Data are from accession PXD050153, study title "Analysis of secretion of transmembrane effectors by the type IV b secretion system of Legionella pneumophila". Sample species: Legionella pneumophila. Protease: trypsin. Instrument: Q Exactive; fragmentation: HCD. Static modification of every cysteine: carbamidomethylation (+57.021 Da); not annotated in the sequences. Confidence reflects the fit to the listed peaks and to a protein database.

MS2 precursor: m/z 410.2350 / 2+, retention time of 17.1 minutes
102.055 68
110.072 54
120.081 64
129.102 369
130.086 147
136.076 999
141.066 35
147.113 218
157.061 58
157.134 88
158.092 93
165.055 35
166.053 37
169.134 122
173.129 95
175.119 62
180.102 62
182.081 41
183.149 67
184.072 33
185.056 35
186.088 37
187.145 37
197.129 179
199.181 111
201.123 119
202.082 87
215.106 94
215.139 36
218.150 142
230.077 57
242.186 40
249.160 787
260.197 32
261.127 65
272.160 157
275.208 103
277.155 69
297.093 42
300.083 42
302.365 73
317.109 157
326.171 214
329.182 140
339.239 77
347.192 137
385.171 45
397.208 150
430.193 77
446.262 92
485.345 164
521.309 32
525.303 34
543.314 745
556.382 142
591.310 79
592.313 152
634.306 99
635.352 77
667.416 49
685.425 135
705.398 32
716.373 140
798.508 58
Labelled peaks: 147.113 is y1+, 218.150 is y2+, 347.192 is y3+, 446.262 is y4+, 543.314 is y5+, 272.160 is y5++, 277.155 is b2+, 129.102 is y1-H2O+, 130.086 is y1-NH3+, 201.123 is y2-NH3+, 329.182 is y3-H2O+, 525.303 is y5-H2O+, 249.160 is a2+, 169.134 is int PV-CO, 197.129 is int PV, 326.171 is int PVE, 397.208 is int PVEA, 102.055 is E immonium, 136.076 is Y immonium
Best candidate: YLPVEAK (99%)
Modifications: none
Chemical formula: C39H62N8O11
Calculated mass: 818.4538 Da
Backbone bonds with an ion: 5 of 6
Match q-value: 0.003
Source protein: Tetraacyldisaccharide 4'-kinase (lpxK, Q5ZUI0)
Location: 298-304
Peptide ends: one end was not made by the enzyme
Stretches of unproven order: Y1-L2